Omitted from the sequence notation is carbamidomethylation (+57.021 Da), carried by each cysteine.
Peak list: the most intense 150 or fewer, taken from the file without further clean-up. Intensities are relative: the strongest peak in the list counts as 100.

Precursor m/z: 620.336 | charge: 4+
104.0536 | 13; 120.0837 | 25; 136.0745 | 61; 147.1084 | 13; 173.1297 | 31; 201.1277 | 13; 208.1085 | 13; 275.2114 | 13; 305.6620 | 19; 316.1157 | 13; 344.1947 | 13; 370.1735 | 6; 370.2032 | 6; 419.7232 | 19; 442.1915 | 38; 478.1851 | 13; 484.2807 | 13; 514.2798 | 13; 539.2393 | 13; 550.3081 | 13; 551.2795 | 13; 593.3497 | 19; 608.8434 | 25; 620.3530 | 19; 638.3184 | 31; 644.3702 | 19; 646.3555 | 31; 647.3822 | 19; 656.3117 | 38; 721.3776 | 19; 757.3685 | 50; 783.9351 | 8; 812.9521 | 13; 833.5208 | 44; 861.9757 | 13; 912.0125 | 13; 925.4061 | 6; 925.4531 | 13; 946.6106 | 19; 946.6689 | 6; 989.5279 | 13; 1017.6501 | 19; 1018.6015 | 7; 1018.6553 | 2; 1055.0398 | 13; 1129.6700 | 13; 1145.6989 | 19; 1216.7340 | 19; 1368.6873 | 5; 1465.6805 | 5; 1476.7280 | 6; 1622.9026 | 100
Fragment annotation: 275.2114 = y2, 833.5208 = y7, 946.6106 = y8, 1017.6501 = y9, 1145.6989 = y10, 1216.7340 = y11, 484.2807 = y13+++, 1622.9026 = y15, 912.0125 = y17++, 656.3117 = b6, 757.3685 = b7, 442.1915 = b4-H2O, 539.2393 = b5-H2O, 638.3184 = b6-H2O, 419.7232 = b8-H2O++, 120.0837 = F immonium, 136.0745 = Y immonium, 1018.6553 = y9 M+1
Best candidate: EDKSPVTVGDYAAQAIINFAIKK
Est. probability: 0.90
Calculated mass: 2477.3166 Da; Matched intensity: 54%; Bonds covered: 10 of 22; Order taken from the database: E1-V6, G9-D10, Y11-A12, I17-I21

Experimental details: Recorded for this sample: organism: Schwanniomyces etchellsii; strain: CECT 11406; material: yeast cells. For digestion, trypsin was used. Data were collected on TripleTOF 6600+.